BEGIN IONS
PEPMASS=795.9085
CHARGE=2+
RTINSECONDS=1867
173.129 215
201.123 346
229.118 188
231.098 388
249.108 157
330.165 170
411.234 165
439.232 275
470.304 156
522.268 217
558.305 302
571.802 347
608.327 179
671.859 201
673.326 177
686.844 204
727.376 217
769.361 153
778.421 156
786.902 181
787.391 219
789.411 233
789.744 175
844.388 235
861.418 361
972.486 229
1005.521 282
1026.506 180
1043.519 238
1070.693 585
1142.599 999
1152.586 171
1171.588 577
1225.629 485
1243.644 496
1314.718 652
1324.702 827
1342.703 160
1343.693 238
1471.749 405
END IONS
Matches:
1) SLTHFSNGKAVTVET (prob. 99%)
Modified residues: none
Mass error: -1.6 ppm
Bonds covered: 11 of 14
Species: Homo sapiens
Observed mass: 1589.802 Da
Order not shown by the fragments: S1-L2, T3-H4, N7-G8
Explained peaks: y2 at 249.11; y10 at 1005.52; y11 at 1152.59; b2 at 201.12; b4 at 439.23; b6 at 673.33; b8 at 844.39; b9 at 972.49; b10 at 1043.52; b10++ at 522.27; b11 at 1142.60; b11++ at 571.80; b12 at 1243.64; b13 at 1342.70; b13++ at 671.86; b14 at 1471.75; y2-H2O at 231.10; y3-H2O at 330.17; y13-H2O++ at 686.84; b7-H2O at 769.36; b10-NH3 at 1026.51; b12-H2O at 1225.63; b13-H2O at 1324.70; b14-H2O++ at 727.38; a2 at 173.13; a4 at 411.23; a13 at 1314.72; precursor-H2O++ at 786.90; precursor-NH3++ at 787.39; VE internal at 229.12

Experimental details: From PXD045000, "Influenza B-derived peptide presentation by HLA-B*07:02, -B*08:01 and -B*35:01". The specimen is from Homo sapiens. Sample conditions: strain: C1R.B*07:02; material: B-lymphoblastoid cells; genotype: transfected with HLA-B*07:02; treatment: uninfected; extract: HLA class I peptides immunopurified with W6/32 antibody; fraction: pool 3. Note that the peptides were measured with no protease digestion. The mass spectrometer used for acquisition was Q Exactive.